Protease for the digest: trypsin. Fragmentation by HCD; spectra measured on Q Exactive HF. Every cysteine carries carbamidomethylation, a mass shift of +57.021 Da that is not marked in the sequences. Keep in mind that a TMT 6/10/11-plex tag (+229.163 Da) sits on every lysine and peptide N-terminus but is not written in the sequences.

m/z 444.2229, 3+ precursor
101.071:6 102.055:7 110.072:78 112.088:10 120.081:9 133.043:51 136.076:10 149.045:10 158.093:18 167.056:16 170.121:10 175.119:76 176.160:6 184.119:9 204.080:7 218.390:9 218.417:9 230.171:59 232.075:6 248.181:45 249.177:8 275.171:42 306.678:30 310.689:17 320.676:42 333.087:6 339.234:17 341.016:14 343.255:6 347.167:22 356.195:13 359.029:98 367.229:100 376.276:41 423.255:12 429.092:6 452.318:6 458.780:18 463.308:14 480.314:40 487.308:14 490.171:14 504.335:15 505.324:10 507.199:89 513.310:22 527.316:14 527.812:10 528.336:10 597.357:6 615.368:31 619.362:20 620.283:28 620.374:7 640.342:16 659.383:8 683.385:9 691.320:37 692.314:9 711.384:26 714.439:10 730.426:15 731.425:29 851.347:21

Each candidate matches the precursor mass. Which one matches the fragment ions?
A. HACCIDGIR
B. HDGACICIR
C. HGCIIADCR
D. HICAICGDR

D = HICAICGDR. Ion types: b and y; matched: 3 for A, 3 for B, 3 for C and 13 for D.

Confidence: near certain, 99%
Annotated peaks:
110.072 → H immonium
112.088 → R-NH3 immonium
133.043 → C(cam) immonium
158.093 → y1-NH3+
175.119 → y1+
184.119 → b1++
204.080 → internal CA-CO
230.171 → cleaved tag
232.075 → internal CA
320.676 → b3++
333.087 → internal CGD
339.234 → a1+
347.167 → y3+
356.195 → b4++
367.229 → b1+
452.318 → a2+
480.314 → b2+
490.171 → y4-NH3+
507.199 → y4+
620.283 → y5+
640.342 → b3+
683.385 → a4+
691.320 → y6+
711.384 → b4+
851.347 → y7+